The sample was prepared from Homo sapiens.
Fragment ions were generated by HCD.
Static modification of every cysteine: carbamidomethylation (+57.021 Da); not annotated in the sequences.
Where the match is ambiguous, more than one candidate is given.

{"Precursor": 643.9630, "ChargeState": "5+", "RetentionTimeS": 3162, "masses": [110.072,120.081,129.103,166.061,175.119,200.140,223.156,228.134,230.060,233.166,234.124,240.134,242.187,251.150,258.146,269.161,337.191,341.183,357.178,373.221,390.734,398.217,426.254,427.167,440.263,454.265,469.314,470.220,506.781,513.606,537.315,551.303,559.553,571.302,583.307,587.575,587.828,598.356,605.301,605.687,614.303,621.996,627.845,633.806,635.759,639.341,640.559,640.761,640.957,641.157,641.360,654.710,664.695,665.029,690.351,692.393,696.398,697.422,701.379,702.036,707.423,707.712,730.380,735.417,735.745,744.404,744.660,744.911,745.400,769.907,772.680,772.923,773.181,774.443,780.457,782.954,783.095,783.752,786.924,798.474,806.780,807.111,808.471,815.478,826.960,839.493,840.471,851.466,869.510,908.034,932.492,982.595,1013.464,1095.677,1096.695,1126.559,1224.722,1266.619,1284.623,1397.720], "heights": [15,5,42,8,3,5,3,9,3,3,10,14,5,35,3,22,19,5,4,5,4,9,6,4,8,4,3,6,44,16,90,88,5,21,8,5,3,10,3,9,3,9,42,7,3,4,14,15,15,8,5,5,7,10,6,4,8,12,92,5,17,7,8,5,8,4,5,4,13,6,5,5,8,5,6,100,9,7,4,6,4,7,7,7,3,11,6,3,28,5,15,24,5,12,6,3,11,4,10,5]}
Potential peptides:
* KLNLEVTALIEKPDIHFLEPLESGRPTR (prob. 0.99)
Molecular formula: C145H239N39O43 | Precursor error: +2.2 ppm | Intensity explained: 68% | Cleavages seen: 19 of 27 | Measured neutral mass: 3214.779 Da
Ions assigned: 782.954 [b14 2+], 701.379 [y12 2+], 551.303 [y14 3+], 506.781 [y9 2+], 627.845 [y11 2+], 251.150 [internal IH], 869.510 [b8], 982.595 [b9], 571.302 [y10 2+], 337.191 [y6 2+], 513.606 [y13 3+], 110.072 [imm H], 640.957 [parent-NH3 5+ 2nd isotope], 640.761 [parent-NH3 5+ isotope], 932.492 [y16 2+], 240.134 [internal EK-H2O], 640.559 [parent-NH3 5+], 745.400 [y19 3+], 697.422 [b6], 1095.677 [b10], 1224.722 [b11], 839.493 [b15 2+], 665.029 [y17 3+ isotope], 598.356 [b5], 228.134 [internal LN], 398.217 [internal IHF], 605.687 [b16 3+], 783.095 [y20 3+], 621.996 [y16 3+], 735.745 [b19 3+ isotope], 641.157 [parent-NH3 5+ 3rd isotope], 664.695 [y17 3+], 707.712 [y18 3+], 807.111 [y21 3+ isotope], 780.457 [b7-H2O], 426.254 [b8-H2O 2+], 798.474 [b7], 769.907 [y13 2+], 341.183 [internal KPD], 120.081 [imm F], 242.187 [b2], 735.417 [b19 3+], 200.140 [internal LN-CO], 654.710 [b17 3+], 373.221 [y3], 774.443 [b14-NH3 2+], 390.734 [b7-H2O 2+], 454.265 [internal KPDI], 357.178 [internal NLE], 806.780 [y21 3+], 258.146 [internal EK], 223.156 [internal IH-CO], 175.119 [y1], 469.314 [b4]